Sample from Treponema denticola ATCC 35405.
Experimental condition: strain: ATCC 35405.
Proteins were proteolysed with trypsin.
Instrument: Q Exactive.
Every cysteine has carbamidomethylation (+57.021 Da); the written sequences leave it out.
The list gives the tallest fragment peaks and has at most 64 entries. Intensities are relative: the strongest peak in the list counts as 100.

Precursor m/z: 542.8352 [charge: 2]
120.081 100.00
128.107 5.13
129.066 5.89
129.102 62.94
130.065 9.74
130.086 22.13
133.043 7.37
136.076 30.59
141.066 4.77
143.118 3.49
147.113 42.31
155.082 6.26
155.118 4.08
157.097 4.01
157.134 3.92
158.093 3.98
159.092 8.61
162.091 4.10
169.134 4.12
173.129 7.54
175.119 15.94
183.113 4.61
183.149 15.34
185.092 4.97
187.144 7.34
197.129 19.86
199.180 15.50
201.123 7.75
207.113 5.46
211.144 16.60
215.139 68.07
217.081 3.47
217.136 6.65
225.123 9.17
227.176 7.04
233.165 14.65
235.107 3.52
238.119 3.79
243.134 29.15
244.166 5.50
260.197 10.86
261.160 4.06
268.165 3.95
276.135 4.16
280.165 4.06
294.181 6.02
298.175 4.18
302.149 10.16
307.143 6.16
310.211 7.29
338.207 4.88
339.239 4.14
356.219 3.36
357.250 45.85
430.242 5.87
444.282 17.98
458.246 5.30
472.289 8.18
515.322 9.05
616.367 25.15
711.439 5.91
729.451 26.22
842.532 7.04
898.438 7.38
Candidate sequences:
- ELILTASPLK (confident)
PTMs: none
Formula: C50H89N11O15
Error: +1.7 ppm
Matched intensity: 48%
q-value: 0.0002
From protein: Multidrug-efflux transporter (TDE_2710, Q73J66)
Species: Treponema denticola
Assigned peaks: 129.102 is y1-H2O | 130.086 is y1-NH3 | 147.113 is y1 | 215.139 is a2 | 225.123 is b2-H2O | 243.134 is b2 | 260.197 is y2 | 280.165 is int SPL-H2O | 298.175 is int SPL | 338.207 is b3-H2O | 339.239 is y3-H2O | 356.219 is b3 | 357.250 is y3 | 444.282 is y4 | 515.322 is y5 | 616.367 is y6 | 711.439 is y7-H2O | 729.451 is y7 | 842.532 is y8